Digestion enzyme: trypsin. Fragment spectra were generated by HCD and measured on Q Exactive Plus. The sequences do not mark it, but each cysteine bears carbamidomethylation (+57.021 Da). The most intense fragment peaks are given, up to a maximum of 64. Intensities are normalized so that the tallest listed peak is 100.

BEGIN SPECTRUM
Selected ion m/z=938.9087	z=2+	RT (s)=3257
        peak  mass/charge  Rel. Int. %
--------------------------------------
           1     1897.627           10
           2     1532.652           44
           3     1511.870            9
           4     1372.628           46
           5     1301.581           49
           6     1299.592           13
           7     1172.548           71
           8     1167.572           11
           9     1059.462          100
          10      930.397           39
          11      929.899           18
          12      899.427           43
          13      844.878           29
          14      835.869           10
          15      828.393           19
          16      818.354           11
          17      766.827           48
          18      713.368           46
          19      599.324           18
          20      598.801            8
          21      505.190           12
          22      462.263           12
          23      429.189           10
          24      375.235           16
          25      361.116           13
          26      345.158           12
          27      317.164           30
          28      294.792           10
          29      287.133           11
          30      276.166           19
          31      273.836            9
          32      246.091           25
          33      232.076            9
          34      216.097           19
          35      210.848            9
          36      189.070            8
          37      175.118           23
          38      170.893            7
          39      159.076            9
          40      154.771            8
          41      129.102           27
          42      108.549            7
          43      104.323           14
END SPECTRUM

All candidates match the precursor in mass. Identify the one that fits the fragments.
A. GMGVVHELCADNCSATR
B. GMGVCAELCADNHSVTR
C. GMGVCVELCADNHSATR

GMGVCAELCADNHSVTR, labeled B. Compare the matched b and y ions: 8 for A, 20 for B and 10 for C.

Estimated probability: 99%
Peak identities:
1059.462,y9
1172.548,y10
1301.581,y11
766.827,y13 2+
713.368,y6
1372.628,y12
1532.652,y13
899.427,y8
930.397,prec-NH3 2+
317.164,a4
844.878,y15 2+
246.091,b3
175.118,y1
828.393,y7
276.166,y2
599.324,y5
929.899,prec-H2O 2+
375.235,y3
361.116,int(CAE)
462.263,y4
505.190,b5
345.158,b4
818.354,b8
835.869,y15-H2O 2+
232.076,int(CA)
189.070,b2